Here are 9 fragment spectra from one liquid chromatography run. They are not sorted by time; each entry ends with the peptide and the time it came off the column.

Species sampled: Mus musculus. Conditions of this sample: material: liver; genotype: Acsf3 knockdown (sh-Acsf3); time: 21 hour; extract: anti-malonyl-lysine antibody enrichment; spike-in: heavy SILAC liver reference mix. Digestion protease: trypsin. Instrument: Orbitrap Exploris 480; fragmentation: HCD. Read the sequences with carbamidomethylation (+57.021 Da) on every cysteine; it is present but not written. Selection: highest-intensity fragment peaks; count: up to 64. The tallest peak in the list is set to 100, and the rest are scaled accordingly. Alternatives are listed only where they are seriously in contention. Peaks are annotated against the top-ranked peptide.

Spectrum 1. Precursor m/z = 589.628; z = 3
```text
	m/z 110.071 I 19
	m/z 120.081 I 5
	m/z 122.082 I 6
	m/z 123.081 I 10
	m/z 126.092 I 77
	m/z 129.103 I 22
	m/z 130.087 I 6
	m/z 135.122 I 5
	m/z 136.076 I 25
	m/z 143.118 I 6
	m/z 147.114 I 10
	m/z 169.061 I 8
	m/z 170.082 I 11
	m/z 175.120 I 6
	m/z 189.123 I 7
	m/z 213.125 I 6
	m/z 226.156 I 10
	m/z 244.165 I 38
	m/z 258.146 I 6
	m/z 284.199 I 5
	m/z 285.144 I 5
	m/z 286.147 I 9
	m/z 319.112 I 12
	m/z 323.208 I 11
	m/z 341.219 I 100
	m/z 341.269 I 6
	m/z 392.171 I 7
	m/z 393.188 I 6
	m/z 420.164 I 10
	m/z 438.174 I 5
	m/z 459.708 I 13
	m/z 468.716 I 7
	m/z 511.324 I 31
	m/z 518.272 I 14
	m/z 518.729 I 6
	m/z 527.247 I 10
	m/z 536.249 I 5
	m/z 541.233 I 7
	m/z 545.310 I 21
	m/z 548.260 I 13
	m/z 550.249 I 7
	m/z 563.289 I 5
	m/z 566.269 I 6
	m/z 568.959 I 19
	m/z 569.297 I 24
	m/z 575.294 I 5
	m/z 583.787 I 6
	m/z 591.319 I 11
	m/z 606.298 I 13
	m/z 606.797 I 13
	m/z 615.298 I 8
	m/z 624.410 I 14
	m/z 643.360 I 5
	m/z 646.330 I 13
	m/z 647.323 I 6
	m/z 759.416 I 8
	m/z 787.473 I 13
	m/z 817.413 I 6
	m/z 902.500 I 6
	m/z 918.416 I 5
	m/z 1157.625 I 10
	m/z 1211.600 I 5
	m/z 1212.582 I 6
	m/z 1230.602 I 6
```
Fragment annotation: 147.114 = y(1), 244.165 = y(2), 341.219 = y(3), 438.174 = b(4), 566.269 = b(5), 468.716 = b(9)^2, 550.249 = b(10)^2, 1212.582 = b(11), 606.797 = b(11)^2, 129.103 = y(1)-H2O, 130.087 = y(1)-NH3, 226.156 = y(2)-H2O, 323.208 = y(3)-H2O, 169.061 = b(2)-H2O, 420.164 = b(4)-H2O, 548.260 = b(5)-H2O, 918.416 = b(9)-H2O, 459.708 = b(9)-H2O^2, 541.233 = b(10)-H2O^2, 110.071 = imm(H), 136.076 = imm(Y)
Best hit: EGNHKPGTDYLK[Malonyl]PPK
Confidence: 99%
Recorded at 28.3 min

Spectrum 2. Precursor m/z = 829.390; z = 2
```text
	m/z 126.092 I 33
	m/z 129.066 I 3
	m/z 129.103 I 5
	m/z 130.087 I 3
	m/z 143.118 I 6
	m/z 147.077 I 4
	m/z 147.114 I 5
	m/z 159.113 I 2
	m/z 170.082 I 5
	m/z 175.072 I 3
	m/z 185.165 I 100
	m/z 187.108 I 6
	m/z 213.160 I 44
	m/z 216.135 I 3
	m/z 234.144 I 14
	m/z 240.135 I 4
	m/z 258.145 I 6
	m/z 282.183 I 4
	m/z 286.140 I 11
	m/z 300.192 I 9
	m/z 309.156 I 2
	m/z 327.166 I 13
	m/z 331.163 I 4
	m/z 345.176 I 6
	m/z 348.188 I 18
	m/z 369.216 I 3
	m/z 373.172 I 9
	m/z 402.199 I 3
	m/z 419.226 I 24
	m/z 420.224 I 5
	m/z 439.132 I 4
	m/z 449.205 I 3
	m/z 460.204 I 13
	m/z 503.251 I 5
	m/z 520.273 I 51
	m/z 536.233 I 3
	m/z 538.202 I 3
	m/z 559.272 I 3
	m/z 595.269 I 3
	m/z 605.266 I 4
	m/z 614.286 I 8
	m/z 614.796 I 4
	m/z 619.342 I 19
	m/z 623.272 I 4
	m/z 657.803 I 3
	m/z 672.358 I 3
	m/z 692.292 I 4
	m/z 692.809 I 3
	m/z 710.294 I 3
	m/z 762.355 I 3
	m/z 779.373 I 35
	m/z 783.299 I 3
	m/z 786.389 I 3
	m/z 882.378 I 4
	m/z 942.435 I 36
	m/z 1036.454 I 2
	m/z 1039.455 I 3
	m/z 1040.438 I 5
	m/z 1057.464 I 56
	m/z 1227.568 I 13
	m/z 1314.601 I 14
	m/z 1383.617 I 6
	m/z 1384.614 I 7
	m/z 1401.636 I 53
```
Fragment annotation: 147.114 = y(1), 234.144 = y(2), 348.188 = y(3), 419.226 = y(4), 520.273 = y(5), 619.342 = y(6), 779.373 = y(7), 942.435 = y(8), 1057.464 = y(9), 213.160 = b(2), 300.192 = b(3), 129.103 = y(1)-H2O, 130.087 = y(1)-NH3, 216.135 = y(2)-H2O, 331.163 = y(3)-NH3, 402.199 = y(4)-NH3, 503.251 = y(5)-NH3, 1040.438 = y(9)-NH3, 282.183 = b(3)-H2O, 369.216 = b(4)-H2O, 185.165 = a(2), 147.077 = internal-SS-CO, 159.113 = internal-VS-CO, 175.072 = internal-SS, 187.108 = internal-VS, 439.132 = internal-DYC
Best hit: IVSSK[Malonyl]DYCVTANSK
Confidence: 99%
Recorded at 31.3 min

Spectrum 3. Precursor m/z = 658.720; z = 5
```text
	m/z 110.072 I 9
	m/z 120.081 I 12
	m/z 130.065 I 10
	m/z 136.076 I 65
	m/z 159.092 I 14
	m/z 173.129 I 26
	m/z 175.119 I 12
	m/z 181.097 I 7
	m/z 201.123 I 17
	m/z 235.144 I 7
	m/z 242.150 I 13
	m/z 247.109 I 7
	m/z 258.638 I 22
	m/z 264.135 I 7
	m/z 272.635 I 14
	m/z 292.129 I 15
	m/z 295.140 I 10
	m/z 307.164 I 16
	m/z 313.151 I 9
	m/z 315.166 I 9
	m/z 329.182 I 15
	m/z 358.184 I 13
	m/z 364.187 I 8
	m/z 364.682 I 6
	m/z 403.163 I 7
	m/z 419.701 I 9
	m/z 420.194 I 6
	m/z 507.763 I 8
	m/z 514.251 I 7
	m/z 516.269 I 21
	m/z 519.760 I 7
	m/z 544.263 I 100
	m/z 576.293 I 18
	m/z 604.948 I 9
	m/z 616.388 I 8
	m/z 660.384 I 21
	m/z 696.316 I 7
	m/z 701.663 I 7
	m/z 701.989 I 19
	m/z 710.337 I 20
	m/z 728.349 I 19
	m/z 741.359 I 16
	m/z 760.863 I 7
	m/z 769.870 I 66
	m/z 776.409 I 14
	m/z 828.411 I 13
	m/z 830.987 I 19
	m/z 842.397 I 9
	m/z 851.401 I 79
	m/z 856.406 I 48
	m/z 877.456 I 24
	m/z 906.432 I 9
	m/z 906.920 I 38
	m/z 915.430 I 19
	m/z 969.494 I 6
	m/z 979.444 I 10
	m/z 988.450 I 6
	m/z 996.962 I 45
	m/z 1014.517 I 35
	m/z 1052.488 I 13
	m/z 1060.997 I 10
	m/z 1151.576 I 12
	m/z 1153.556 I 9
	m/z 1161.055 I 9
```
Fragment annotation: 175.119 = y(1), 776.409 = y(7), 877.456 = y(8), 1014.517 = y(9), 507.763 = y(9)^2, 1151.576 = y(10), 576.293 = y(10)^2, 741.359 = y(13)^2, 769.870 = y(14)^2, 851.401 = y(15)^2, 915.430 = y(16)^2, 996.962 = y(17)^2, 1060.997 = y(18)^2, 1161.055 = y(20)^2, 358.184 = b(3), 544.263 = b(4), 272.635 = b(4)^2, 728.349 = b(6), 364.682 = b(6)^2, 856.406 = b(7), 969.494 = b(8), 760.863 = y(14)-H2O^2, 842.397 = y(15)-H2O^2, 906.432 = y(16)-H2O^2, 906.920 = y(16)-NH3^2, 988.450 = y(17)-NH3^2, 1052.488 = y(18)-NH3^2, 710.337 = b(6)-H2O, 419.701 = b(7)-H2O^2, 420.194 = b(7)-NH3^2, 519.760 = b(9)-H2O^2, 516.269 = a(4), 828.411 = a(7), 173.129 = internal-IS-CO, 201.123 = internal-IS, 242.150 = internal-QI, 264.135 = internal-QY-CO, 292.129 = internal-QY, 295.140 = internal-PSQ-H2O, 313.151 = internal-PSQ, 329.182 = internal-SQI, 110.072 = imm(H), 136.076 = imm(Y), 159.092 = imm(W)
Best hit: RNSWPSQISLQYQYGGSWHHTCGGTLIR
Confidence: 99%
Recorded at 56.6 min

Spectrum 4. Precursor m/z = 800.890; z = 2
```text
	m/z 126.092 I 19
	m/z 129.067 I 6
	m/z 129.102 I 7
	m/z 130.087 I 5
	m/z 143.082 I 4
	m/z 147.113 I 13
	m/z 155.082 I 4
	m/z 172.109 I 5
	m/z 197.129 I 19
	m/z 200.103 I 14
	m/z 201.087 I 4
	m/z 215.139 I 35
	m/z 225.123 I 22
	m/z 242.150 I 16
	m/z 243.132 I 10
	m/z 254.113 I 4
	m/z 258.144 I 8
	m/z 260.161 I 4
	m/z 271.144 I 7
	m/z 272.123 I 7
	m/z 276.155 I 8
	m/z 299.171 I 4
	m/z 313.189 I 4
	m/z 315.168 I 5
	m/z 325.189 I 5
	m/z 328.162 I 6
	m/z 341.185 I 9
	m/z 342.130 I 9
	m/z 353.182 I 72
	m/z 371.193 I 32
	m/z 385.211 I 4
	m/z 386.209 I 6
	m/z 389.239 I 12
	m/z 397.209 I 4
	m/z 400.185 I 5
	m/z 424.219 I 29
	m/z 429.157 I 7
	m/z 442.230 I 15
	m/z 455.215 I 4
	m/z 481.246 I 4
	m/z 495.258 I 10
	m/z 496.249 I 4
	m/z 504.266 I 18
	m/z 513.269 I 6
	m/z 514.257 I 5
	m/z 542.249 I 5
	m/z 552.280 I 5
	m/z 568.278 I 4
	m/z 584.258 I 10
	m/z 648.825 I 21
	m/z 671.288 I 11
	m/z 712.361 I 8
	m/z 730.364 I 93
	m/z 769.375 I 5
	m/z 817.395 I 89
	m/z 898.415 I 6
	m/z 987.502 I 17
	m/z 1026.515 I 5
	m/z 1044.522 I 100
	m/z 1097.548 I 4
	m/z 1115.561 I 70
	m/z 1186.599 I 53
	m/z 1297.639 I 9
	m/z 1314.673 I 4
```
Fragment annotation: 147.113 = y(1), 276.155 = y(2), 389.239 = y(3), 504.266 = y(4), 730.364 = y(6), 817.395 = y(7), 243.132 = b(2), 371.193 = b(3), 442.230 = b(4), 513.269 = b(5), 129.102 = y(1)-H2O, 130.087 = y(1)-NH3, 258.144 = y(2)-H2O, 225.123 = b(2)-H2O, 353.182 = b(3)-H2O, 424.219 = b(4)-H2O, 495.258 = b(5)-H2O, 552.280 = b(6)-H2O, 215.139 = a(2), 129.067 = internal-AG, 143.082 = internal-AA, 172.109 = internal-QA-CO, 200.103 = internal-QA, 242.150 = internal-LQ, 272.123 = internal-GK[Malonyl], 313.189 = internal-LQA, 328.162 = internal-QAAG, 342.130 = internal-PED, 455.215 = internal-PEDL, 584.258 = internal-PEDLE
Best hit: ELQAAGK[Malonyl]SPEDLEK
Confidence: 99%
Recorded at 36.6 min

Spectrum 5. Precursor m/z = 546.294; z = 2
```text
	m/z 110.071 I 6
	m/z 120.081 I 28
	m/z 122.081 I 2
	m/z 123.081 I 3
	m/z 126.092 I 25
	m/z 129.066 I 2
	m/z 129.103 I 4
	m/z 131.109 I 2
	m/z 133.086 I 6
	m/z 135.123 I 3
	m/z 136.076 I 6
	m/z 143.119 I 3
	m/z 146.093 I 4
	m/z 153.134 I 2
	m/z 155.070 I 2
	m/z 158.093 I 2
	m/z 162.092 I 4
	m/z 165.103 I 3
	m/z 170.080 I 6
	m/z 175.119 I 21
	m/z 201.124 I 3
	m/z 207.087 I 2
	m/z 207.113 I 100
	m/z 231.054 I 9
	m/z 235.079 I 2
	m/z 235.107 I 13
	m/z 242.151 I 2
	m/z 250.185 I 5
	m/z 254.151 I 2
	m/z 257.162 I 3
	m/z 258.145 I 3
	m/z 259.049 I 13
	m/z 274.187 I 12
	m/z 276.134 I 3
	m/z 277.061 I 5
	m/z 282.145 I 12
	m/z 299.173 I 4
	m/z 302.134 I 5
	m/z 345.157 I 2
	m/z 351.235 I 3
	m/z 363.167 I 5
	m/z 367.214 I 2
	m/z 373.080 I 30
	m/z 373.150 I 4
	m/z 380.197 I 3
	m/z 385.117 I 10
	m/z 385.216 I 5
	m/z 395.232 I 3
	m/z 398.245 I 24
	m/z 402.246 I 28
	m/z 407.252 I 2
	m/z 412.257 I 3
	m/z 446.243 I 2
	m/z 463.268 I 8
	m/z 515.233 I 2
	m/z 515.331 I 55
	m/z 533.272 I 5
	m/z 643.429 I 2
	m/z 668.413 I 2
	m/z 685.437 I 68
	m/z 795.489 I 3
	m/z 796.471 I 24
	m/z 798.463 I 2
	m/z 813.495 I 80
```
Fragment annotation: 175.119 = y(1), 274.187 = y(2), 402.246 = y(3), 515.331 = y(4), 235.107 = b(2), 363.167 = b(3), 158.093 = y(1)-NH3, 257.162 = y(2)-NH3, 385.216 = y(3)-NH3, 345.157 = b(3)-H2O, 207.113 = a(2), 120.081 = imm(F)
Best hit: SFQK[Malonyl]IQVR
Confidence: 99%
Recorded at 39.1 min

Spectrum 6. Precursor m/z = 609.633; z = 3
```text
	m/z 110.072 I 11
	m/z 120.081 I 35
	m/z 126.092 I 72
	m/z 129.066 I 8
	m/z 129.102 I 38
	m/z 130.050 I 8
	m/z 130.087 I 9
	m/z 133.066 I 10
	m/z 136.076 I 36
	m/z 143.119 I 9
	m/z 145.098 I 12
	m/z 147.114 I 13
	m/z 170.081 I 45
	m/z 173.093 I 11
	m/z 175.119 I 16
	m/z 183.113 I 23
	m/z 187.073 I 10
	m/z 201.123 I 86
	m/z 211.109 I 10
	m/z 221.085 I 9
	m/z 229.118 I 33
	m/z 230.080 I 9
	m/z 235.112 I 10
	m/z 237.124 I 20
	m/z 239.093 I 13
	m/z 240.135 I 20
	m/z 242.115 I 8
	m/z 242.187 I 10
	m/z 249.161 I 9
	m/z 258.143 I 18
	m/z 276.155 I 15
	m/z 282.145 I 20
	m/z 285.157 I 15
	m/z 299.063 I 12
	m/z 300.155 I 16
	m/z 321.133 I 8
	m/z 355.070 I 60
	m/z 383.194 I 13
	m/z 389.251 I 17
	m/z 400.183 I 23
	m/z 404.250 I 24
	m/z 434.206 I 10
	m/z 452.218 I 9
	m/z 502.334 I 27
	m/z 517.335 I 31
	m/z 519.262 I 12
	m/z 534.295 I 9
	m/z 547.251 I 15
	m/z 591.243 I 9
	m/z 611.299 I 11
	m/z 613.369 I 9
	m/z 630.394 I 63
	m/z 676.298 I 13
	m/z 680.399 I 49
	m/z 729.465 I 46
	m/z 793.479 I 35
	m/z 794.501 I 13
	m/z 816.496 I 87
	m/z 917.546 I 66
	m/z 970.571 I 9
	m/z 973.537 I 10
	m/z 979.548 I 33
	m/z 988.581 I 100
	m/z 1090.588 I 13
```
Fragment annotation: 147.114 = y(1), 276.155 = y(2), 404.250 = y(3), 517.335 = y(4), 680.399 = y(5), 793.479 = y(6), 979.548 = y(8), 591.243 = b(4), 129.102 = y(1)-H2O, 130.087 = y(1)-NH3, 258.143 = y(2)-H2O, 1090.588 = y(9)-NH3, 534.295 = internal-YLKE, 120.081 = imm(F), 136.076 = imm(Y)
Best hit: K[Malonyl]NDFEQGELYLKEK
Confidence: 99%
Likely co-fragmented peptide: EVATSVQLTLR, 2+, precursor 608.85. Ions: 175.119 = y(1), 229.118 = b(2), 300.155 = b(3), 389.251 = y(3), 502.334 = y(4), 630.394 = y(5), 729.465 = y(6), 816.496 = y(7), 917.546 = y(8), 988.581 = y(9)
Recorded at 47.0 min

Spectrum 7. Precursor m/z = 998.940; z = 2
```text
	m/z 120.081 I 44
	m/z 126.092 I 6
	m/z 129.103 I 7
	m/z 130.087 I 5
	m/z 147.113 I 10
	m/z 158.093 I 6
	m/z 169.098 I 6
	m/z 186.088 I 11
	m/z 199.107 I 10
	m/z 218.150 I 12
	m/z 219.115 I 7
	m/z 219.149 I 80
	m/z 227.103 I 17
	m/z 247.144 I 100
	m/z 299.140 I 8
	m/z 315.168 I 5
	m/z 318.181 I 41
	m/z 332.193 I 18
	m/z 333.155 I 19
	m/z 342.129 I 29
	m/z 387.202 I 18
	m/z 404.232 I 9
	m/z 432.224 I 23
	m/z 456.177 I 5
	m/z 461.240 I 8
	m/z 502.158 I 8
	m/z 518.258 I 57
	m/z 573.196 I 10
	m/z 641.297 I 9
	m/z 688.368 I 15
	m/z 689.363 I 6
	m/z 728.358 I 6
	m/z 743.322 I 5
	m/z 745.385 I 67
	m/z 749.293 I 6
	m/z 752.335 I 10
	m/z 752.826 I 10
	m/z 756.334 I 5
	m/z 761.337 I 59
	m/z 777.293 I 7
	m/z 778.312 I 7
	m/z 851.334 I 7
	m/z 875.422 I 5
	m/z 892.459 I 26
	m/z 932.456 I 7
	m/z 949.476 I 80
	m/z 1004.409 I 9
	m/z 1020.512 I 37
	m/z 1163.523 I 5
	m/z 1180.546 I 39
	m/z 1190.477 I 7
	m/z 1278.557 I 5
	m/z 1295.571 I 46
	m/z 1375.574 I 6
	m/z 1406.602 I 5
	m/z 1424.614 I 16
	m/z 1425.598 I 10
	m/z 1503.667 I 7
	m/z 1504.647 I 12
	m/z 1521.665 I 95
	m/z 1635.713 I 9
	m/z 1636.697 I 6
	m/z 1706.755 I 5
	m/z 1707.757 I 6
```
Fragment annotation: 147.113 = y(1), 218.150 = y(2), 332.193 = y(3), 461.240 = y(4), 518.258 = y(5), 247.144 = b(2), 318.181 = b(3), 432.224 = b(4), 1004.409 = b(9), 129.103 = y(1)-H2O, 130.087 = y(1)-NH3, 315.168 = y(3)-NH3, 641.297 = b(6)-NH3, 219.149 = a(2), 404.232 = a(4), 333.155 = internal-FAN, 342.129 = internal-PED, 502.158 = internal-PEDC, 573.196 = internal-PEDCA, 120.081 = imm(F)
Best hit: VFANPEDCAGFGK[Malonyl]GENAK
Confidence: 99%
Recorded at 44.1 min

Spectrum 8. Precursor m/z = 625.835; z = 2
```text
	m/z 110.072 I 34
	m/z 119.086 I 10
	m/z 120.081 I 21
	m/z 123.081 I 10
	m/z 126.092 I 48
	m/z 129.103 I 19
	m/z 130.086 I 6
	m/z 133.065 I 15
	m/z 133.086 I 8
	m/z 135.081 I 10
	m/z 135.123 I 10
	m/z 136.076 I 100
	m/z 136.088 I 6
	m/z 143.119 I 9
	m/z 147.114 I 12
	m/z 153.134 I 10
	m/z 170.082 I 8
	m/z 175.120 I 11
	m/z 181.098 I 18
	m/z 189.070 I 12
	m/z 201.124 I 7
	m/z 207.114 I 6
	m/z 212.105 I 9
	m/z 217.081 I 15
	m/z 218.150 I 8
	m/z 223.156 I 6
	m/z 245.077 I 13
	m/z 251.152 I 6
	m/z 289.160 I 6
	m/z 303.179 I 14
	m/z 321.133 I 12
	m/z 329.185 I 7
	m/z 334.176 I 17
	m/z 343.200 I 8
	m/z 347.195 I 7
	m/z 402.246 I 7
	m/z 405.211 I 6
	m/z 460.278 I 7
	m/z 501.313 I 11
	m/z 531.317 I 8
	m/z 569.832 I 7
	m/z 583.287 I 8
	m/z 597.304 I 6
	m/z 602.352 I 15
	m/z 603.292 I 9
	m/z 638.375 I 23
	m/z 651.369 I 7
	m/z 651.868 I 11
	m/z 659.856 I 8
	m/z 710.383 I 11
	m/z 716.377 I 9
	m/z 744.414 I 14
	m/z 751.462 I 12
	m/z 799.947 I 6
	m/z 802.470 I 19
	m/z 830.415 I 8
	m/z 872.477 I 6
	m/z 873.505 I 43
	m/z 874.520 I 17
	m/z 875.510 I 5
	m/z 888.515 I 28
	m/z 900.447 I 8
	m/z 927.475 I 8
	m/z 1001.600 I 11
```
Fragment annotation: 147.114 = y(1), 218.150 = y(2), 347.195 = y(3), 460.278 = y(4), 531.317 = y(5), 602.352 = y(6), 802.470 = y(8), 873.505 = y(9), 129.103 = y(1)-H2O, 130.086 = y(1)-NH3, 201.124 = y(2)-NH3, 329.185 = y(3)-H2O, 343.200 = internal-ASIA, 136.076 = imm(Y)
Best hit: YK[Malonyl]ASIAALEAK
Confidence: 99%
Likely co-fragmented peptide: MGAQSVYHLHIHVLGGR, 3+, precursor 625.66. Ions: 175.120 = y(1), 189.070 = b(2), 289.160 = y(3), 402.246 = y(4), 501.313 = y(5), 638.375 = y(6), 751.462 = y(7), 888.515 = y(8), 1001.600 = y(9)
Recorded at 47.2 min

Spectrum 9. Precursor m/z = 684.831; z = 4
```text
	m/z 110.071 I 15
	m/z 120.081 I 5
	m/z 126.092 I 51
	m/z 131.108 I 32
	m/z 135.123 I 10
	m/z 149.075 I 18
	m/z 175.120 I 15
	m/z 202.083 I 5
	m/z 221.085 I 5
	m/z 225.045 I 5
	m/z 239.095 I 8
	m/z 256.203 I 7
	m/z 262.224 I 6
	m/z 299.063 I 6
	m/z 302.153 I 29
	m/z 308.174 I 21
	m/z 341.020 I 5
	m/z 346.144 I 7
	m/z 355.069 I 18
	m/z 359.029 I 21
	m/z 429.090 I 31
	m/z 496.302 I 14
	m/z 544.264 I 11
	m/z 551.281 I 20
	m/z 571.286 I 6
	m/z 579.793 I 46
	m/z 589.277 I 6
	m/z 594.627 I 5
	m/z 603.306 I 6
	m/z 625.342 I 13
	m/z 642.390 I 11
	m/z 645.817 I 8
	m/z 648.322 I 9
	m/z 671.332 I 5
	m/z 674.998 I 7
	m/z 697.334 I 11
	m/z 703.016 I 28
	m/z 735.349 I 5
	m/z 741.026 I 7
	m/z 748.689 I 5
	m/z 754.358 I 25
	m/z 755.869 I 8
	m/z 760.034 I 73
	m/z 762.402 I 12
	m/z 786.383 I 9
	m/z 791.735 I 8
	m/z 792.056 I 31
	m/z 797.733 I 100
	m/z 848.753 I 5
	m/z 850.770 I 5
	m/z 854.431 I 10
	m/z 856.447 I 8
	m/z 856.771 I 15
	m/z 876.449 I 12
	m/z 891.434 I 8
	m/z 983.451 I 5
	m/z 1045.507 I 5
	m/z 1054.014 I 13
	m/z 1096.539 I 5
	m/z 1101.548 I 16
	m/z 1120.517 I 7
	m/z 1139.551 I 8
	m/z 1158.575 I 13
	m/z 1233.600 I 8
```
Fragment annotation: 175.120 = y(1), 496.302 = y(4), 625.342 = y(5), 762.402 = y(6), 876.449 = y(7), 1101.548 = y(9), 551.281 = y(9)^2, 1158.575 = y(10), 579.793 = y(10)^2, 648.322 = y(11)^2, 755.869 = y(13)^2, 891.434 = y(15)^2, 594.627 = y(15)^3, 1054.014 = y(18)^2, 703.016 = y(18)^3, 741.026 = y(19)^3, 1139.551 = y(20)^2, 760.034 = y(20)^3, 797.733 = y(21)^3, 346.144 = b(2), 571.286 = y(10)-NH3^2, 1045.507 = y(18)-NH3^2, 110.071 = imm(H)
Best hit: MK[Malonyl]IGNPLDRDTNHGPQNHEAHLR
Confidence: 99%
Recorded at 35.9 min